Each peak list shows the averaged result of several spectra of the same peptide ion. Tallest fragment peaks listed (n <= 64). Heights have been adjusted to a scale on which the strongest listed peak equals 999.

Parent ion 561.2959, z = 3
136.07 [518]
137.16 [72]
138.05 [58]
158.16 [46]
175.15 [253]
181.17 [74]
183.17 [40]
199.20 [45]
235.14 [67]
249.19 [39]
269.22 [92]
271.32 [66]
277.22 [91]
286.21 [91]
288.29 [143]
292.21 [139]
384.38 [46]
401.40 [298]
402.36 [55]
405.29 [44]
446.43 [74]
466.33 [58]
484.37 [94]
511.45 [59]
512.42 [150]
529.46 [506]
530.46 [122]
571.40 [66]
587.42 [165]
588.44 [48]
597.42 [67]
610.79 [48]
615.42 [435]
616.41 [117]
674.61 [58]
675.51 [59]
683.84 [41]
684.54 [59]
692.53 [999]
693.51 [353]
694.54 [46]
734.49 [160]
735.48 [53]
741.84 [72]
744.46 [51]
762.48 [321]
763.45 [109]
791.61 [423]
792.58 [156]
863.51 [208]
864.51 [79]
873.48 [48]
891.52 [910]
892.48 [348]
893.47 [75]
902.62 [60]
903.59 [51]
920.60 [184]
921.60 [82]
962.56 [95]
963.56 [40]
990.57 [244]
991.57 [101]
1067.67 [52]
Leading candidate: ERPTMFEVYQLLR - secure
Formula: C76H120N20O21S; Residues whose order the peaks leave open: E1-R2, P3-T4
Matched peaks:
- Y immonium, 136.07
- y1-NH3, 158.16
- y1, 175.15
- b2-NH3, 269.22
- y2-NH3, 271.32
- b2, 286.21
- y2, 288.29
- y3-NH3, 384.38
- y3, 401.40
- y3 isotope, 402.36
- b7++, 446.43
- b4-H2O, 466.33
- b4, 484.37
- y4-H2O, 511.45
- y4-NH3, 512.42
- y4, 529.46
- y4 isotope, 530.46
- a5, 587.42
- b5-H2O, 597.42
- b5, 615.42
- b5 isotope, 616.41
- y5-NH3, 675.51
- y5, 692.53
- y5 isotope, 693.51
- a6, 734.49
- b6-H2O, 744.46
- b6, 762.48
- b6 isotope, 763.45
- y6, 791.61
- y6 isotope, 792.58
- b7-H2O, 873.48
- b7, 891.52
- b7 isotope, 892.48
- y7-H2O, 902.62
- y7, 920.60
- y7 isotope, 921.60
- b8, 990.57
- b8 isotope, 991.57
- y8, 1067.67

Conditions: Sample: Zea mays. Spectra were acquired by HCD fragmentation. Fragment m/z values are accurate only to about 0.5.